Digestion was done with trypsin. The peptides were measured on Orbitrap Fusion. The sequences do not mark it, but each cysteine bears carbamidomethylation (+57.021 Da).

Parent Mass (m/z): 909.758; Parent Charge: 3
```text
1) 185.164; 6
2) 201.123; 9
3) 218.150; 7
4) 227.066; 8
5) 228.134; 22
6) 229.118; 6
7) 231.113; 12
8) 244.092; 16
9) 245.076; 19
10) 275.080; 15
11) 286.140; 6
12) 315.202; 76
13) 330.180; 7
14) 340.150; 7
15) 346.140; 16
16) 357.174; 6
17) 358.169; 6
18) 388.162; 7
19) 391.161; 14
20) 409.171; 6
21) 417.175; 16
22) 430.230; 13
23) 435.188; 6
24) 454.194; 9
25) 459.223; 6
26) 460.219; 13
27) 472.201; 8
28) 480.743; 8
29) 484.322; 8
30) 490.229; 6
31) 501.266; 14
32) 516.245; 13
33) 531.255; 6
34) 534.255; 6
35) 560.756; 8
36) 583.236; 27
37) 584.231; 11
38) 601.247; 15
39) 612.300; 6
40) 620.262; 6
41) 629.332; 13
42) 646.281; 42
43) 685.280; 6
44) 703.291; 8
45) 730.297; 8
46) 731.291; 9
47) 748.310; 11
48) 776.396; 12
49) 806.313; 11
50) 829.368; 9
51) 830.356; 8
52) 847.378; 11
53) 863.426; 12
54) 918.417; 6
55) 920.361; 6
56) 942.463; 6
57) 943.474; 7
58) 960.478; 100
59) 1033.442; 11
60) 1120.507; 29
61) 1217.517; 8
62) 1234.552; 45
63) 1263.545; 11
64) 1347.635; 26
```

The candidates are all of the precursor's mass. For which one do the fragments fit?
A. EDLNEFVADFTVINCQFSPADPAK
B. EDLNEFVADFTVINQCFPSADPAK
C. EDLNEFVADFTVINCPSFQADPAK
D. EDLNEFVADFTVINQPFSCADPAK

Candidate C. Matches (b and y ions) = 17 for A, 15 for B, 20 for C and 15 for D.

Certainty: very high
Peak annotations: y2-NH3+ at 201.123 | y2+ at 218.150 | b2-H2O+ at 227.066 | internal LN at 228.134 | internal DL at 229.118 | internal NE at 244.092 | b2+ at 245.076 | internal NC at 275.080 | internal VAD at 286.140 | y3+ at 315.202 | b3-H2O+ at 340.150 | internal LNE at 357.174 | internal INC at 388.162 | internal NEF at 391.161 | y4+ at 430.230 | internal ADFT at 435.188 | b4-H2O+ at 454.194 | internal PSFQ at 460.219 | b4+ at 472.201 | y9++ at 480.743 | internal NEFV at 490.229 | y5+ at 501.266 | internal PSFQA at 531.255 | y10++ at 560.756 | b5-H2O+ at 583.236 | b5+ at 601.247 | y6-NH3+ at 612.300 | y6+ at 629.332 | internal PSFQAD at 646.281 | b6-H2O+ at 730.297 | b6-NH3+ at 731.291 | b6+ at 748.310 | y7+ at 776.396 | b7-H2O+ at 829.368 | b7-NH3+ at 830.356 | b7+ at 847.378 | y8+ at 863.426 | b8+ at 918.417 | y9-H2O+ at 942.463 | y9-H2O+ M+1 at 943.474 | y9+ at 960.478 | b9+ at 1033.442 | y10+ at 1120.507 | y11-NH3+ at 1217.517 | y11+ at 1234.552 | b11-H2O+ at 1263.545 | y12+ at 1347.635